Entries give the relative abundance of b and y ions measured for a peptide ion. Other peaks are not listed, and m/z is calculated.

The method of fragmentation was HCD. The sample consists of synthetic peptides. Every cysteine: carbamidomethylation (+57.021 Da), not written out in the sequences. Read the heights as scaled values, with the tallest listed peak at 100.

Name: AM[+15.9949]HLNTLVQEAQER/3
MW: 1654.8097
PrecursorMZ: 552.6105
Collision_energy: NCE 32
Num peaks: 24
175.119 12 y1
252.132 2 y4 2+
292.136 5 b5 2+
304.162 9 y2
342.660 9 b6 2+
356.139 5 b3
380.683 3 y6 2+
399.202 5 b7 2+
430.217 1 y7 2+
432.220 13 y3
448.737 1 b8 2+
469.223 10 b4
503.257 45 y4
537.283 1 y9 2+
577.287 1 b10 2+
583.266 11 b5
632.300 60 y5
684.313 37 b6
719.376 1 y12 2+
760.358 100 y6
797.397 31 b7
859.427 41 y7
896.466 10 b8
972.511 1 y8

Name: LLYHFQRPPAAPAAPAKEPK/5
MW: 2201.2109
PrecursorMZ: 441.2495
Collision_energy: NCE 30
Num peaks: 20
147.113 28 y1
227.175 6 b2
244.166 84 y2
251.155 5 y4 2+
303.512 7 y9 3+
335.200 100 y6 2+
370.719 8 y7 2+
373.208 7 y3
408.561 6 b10 3+
432.240 9 b11 3+
454.764 28 y9 2+
501.303 13 y4
572.340 36 y5
605.000 16 y17 3+
612.338 23 b10 2+
647.856 49 b11 2+
669.393 79 y6
731.901 19 b13 2+
740.430 15 y7
908.520 7 y9

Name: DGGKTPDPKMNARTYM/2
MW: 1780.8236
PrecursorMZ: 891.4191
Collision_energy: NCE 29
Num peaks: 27
173.056 1 b2
230.077 1 b3
358.172 23 b4
459.220 52 b5
507.747 1 y8 2+
556.273 16 b6
556.273 16 y9 2+
570.270 2 y4
641.308 2 y5
662.313 8 y11 2+
671.299 56 b7
684.838 4 b13 2+
712.837 16 y12 2+
735.362 2 b14 2+
755.350 5 y6
776.884 3 y13 2+
805.395 6 y14 2+
816.894 9 b15 2+
833.906 44 y15 2+
886.391 7 y7
896.447 2 b9
1014.486 1 y8
1027.488 1 b10
1111.539 100 y9
1226.566 3 y10
1323.618 36 y11
1424.666 6 y12

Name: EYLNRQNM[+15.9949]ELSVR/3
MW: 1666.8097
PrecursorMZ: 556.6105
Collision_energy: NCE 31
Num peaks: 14
175.119 28 y1
274.187 9 y2
293.113 16 b2
361.219 55 y3
375.694 2 y6 2+
474.303 59 y4
574.796 26 y9 2+
597.764 4 b9 2+
603.346 44 y5
631.817 94 y10 2+
676.341 4 b5
688.359 100 y11 2+
750.381 15 y6
769.891 12 y12 2+

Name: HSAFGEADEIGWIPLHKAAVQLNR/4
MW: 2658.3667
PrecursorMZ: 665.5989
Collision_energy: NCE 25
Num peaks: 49
175.119 1 y1
225.098 2 b2
265.656 1 y4 2+
296.135 1 b3
315.138 1 b6 2+
350.656 3 b7 2+
402.246 1 y3
408.170 5 b8 2+
416.251 7 y11 3+
443.204 3 b4
453.945 1 y12 3+
472.691 12 b9 2+
500.225 2 b5
515.972 2 y13 3+
518.804 5 y9 2+
529.233 4 b10 2+
530.305 2 y4
534.979 6 y14 3+
557.744 4 b11 2+
572.674 9 y15 3+
575.346 2 y10 2+
615.688 1 y16 3+
623.873 75 y11 2+
629.268 15 b6
629.373 2 y5
650.783 3 b12 2+
654.030 2 y17 3+
677.674 2 b19 3+
680.415 20 y12 2+
700.305 10 b7
700.410 1 y6
707.325 1 b13 2+
771.447 3 y7
773.454 22 y13 2+
801.965 100 y14 2+
812.432 1 y22 3+
815.332 13 b8
858.507 15 y15 2+
899.542 1 y8
923.028 3 y16 2+
944.374 40 b9
980.542 3 y17 2+
1016.008 1 b19 2+
1036.601 1 y9
1057.458 3 b10
1114.480 8 b11
1246.738 2 y11
1300.559 3 b12
1413.643 1 b13

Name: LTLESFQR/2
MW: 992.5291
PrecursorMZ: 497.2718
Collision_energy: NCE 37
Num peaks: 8
175.119 23 y1
215.139 39 b2
303.178 7 y2
450.246 10 y3
537.278 81 y4
666.321 78 y5
779.405 100 y6
880.452 48 y7

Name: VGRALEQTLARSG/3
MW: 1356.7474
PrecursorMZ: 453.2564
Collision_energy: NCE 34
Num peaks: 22
157.097 1 b2
163.071 3 y2
249.163 2 b5 2+
252.150 4 y5 2+
302.674 1 y6 2+
313.198 9 b3
313.685 6 b6 2+
319.172 12 y3
377.714 4 b7 2+
384.235 10 b4
390.210 100 y4
428.238 1 b8 2+
497.319 31 b5
503.294 72 y5
601.336 1 y11 2+
604.341 60 y6
626.362 51 b6
629.847 14 y12 2+
732.400 10 y7
754.421 15 b7
855.468 5 b8
861.442 1 y8